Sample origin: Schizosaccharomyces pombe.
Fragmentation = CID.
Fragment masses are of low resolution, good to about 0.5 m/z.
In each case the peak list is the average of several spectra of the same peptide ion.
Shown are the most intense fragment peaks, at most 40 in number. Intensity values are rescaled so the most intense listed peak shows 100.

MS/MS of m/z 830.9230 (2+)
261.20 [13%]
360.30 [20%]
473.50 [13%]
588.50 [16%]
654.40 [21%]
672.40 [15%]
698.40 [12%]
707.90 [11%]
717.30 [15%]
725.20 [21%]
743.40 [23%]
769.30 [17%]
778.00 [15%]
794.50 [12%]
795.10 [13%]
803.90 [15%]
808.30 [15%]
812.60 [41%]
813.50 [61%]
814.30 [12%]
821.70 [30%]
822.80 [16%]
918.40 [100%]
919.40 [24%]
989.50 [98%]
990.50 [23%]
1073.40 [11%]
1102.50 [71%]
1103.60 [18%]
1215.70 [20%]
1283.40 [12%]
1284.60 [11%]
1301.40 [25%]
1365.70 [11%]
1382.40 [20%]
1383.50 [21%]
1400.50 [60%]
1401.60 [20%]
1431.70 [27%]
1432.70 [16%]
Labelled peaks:
y2 +NK	261.20
y3 +V	360.30
y4 +L	473.50
y5 +D	588.50
y6 +E	717.30
y8 +SN	918.40
y9 +A	989.50
y10 +L	1102.50
y11 +I	1215.70
y13 +SE	1431.70
b6	672.40
b7 +A	743.40
b10 +SNE	1073.40
b12 +DL	1301.40
b13 +V	1400.50
b6-H2O	654.40
b8-NH3 or y7-H2O	813.50
precursor-H2O++	821.70
y8 M+1	919.40
y9 M+1	990.50
y10 M+1	1103.60
b13 M+1	1401.60
y13 M+1	1432.70
Peptide: TQSEILASNEDLVNK
Probability: 0.99
Chemical formula: C69H117N19O28; Calculated mass: 1659.8315 Da; Bonds covered: 10 of 14; Source protein: Endopolyphosphatase (ppn1, Q9C1W8); Protein positions: 145-159